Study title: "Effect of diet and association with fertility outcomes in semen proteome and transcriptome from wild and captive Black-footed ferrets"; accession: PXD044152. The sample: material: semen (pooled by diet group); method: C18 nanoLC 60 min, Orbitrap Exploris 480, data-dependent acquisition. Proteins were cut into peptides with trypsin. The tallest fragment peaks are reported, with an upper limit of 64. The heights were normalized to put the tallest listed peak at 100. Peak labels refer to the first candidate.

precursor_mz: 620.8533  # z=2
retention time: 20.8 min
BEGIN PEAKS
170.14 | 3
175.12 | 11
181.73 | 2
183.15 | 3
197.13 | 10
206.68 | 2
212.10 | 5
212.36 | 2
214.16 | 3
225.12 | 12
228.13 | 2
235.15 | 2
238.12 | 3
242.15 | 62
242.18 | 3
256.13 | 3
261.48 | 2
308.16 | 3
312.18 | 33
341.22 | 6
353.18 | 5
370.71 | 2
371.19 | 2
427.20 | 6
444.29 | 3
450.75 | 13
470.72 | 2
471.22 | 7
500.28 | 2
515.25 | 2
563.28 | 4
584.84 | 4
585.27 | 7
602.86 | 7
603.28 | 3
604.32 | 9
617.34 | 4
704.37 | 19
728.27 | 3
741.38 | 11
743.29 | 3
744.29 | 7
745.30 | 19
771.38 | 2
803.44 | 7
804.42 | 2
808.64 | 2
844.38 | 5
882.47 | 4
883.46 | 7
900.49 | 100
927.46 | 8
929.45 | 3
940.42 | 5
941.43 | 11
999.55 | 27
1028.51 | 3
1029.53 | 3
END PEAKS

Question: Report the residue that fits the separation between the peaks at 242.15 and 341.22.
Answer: The step is 99.07; valine (V) has residue mass 99.07 and matches it.

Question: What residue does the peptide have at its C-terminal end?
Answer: Arginine [R].

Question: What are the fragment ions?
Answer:
175.12,y(1)
617.34,y(5)
704.37,y(6)
803.44,y(7)
900.49,y(8)
450.75,y(8) 2+
999.55,y(9)
500.28,y(9) 2+
242.15,b(2)
341.22,b(3)
882.47,y(8)-H2O
883.46,y(8)-NH3
225.12,b(2)-NH3
214.16,a(2)
197.13,int VP
228.13,int QV

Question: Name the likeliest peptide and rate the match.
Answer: LQVPVSQINSR (prob. 99%)

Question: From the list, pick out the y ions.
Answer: y1, y5, y6, y7, y8 and y9.

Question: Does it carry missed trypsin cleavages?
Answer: None were missed.

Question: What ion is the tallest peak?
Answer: m/z 900.49: y(8), the last 8 residues (PVSQINSR), charge 1+.

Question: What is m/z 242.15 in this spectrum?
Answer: That peak, m/z 242.15, is b(2): the first 2 residues (LQ), charge 1+.